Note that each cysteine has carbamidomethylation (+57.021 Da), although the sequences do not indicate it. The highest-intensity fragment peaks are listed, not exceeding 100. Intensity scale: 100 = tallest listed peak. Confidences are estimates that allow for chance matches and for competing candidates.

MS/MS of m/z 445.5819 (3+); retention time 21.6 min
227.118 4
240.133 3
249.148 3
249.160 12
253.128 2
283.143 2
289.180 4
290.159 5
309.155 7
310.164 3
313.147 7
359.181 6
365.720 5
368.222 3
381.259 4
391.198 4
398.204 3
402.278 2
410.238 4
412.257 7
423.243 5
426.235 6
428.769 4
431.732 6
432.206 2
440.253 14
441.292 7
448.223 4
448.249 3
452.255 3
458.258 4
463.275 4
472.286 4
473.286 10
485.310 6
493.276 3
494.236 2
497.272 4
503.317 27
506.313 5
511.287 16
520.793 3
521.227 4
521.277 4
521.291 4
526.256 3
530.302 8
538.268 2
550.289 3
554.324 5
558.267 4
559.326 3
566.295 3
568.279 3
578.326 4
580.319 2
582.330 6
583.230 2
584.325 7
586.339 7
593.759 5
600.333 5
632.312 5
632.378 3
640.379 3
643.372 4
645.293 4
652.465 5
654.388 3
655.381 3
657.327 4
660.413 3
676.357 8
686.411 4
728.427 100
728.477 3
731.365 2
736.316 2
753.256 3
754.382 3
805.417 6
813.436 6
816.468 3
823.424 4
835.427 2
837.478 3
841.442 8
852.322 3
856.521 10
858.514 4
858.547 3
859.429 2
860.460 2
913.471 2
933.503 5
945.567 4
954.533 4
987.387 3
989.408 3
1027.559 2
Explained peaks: 249.160 -> a2, 402.278 -> y4, 428.769 -> y8^2+, 440.253 -> internal PQTL, 463.275 -> y9-H2O^2+, 472.286 -> y9^2+, 485.310 -> y5-H2O, 503.317 -> y5, 511.287 -> internal PQTLA, 520.793 -> y10-H2O^2+, 521.277 -> y10-NH3^2+, 550.289 -> b10-H2O^2+, 582.330 -> internal PQTLAA, 586.339 -> y11^2+, 728.427 -> y7, 856.521 -> y8
Peptide: YLDSKPQTLAAK, 99%
PTMs: none
Precursor error: -0.2 ppm
Bond coverage: 6 of 11
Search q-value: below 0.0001
Observed mass: 1333.724 Da
Residues whose order the peaks leave open: L2-D3, P6-Q7, L9-K12

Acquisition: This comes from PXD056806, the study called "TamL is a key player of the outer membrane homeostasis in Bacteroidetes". Material from Flavobacterium johnsoniae was analysed. Sample details: medium: CYE medium. enzyme=trypsin. The experiment used timsTOF Pro as its mass spectrometer.